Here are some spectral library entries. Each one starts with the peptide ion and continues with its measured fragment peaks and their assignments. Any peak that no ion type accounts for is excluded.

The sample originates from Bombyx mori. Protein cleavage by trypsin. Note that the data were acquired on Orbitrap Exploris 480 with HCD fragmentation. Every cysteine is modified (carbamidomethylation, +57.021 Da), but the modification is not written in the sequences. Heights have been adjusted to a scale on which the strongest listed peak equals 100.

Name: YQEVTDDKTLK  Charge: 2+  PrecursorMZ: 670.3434
- 147.113 ... 43.7 y1
- 240.098 ... 6.2 internal QE-H2O
- 244.130 ... 9.1 internal DK
- 258.107 ... 14.2 internal QE
- 260.197 ... 10.5 y2
- 264.134 ... 8.9 a2
- 275.103 ... 36.1 b2-NH3
- 292.130 ... 100.0 b2
- 332.110 ... 8.5 internal TDD
- 357.175 ... 5.0 internal QEV
- 361.242 ... 11.9 y3
- 404.148 ... 8.5 b3-NH3
- 410.721 ... 5.6 y7++
- 421.172 ... 46.9 b3
- 489.342 ... 23.2 y4
- 579.805 ... 17.6 y10-H2O++
- 580.302 ... 27.8 y10-NH3++
- 604.371 ... 22.8 y5
- 719.396 ... 19.4 y6
- 820.443 ... 69.4 y7
- 919.512 ... 49.7 y8
- 1030.543 ... 22.7 y9-H2O
- 1048.555 ... 95.7 y9
- 1159.587 ... 20.1 y10-NH3
ID confidence: confident